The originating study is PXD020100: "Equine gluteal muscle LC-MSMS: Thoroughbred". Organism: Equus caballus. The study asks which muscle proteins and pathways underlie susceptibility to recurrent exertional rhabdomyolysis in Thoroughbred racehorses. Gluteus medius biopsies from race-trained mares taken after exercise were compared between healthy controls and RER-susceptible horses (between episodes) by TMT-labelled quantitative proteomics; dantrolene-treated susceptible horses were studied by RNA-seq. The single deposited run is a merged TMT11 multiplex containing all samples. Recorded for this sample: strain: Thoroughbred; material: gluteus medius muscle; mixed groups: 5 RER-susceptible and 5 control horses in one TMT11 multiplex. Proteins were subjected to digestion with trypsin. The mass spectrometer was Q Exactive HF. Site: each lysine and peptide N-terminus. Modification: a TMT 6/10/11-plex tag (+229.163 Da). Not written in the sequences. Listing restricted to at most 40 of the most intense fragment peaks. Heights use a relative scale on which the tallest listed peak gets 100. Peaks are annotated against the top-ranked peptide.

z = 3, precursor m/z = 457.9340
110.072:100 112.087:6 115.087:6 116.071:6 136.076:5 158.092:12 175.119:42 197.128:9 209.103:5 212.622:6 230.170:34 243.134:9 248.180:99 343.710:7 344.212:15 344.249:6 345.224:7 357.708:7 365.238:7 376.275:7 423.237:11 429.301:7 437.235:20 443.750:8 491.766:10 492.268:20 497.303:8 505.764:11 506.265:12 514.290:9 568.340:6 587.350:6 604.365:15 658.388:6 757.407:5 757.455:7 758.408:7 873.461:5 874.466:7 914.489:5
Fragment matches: 175.119 -> y1 +R; 345.224 -> y3 +AV; 587.350 -> y5 +EL; 658.388 -> y6 +A; 357.708 -> b4++; 914.489 -> b6 +AE; 514.290 -> b7++ +L; 158.092 -> y1-NH3; 497.303 -> b2-NH3; 568.340 -> b3-NH3; 112.087 -> Imm-R-NH3; 230.170 -> whole tag
Rank 1: RQAEAELAVR
Confidence: 99%
Close rivals: n/a
Formula: C55[13C]4H103N18[15N]O18; Cleavages seen: 5 of 9; Protein: Plectin (PLEC, A0A9L0RSR0); Order taken from the database: R1-E4, A8-V9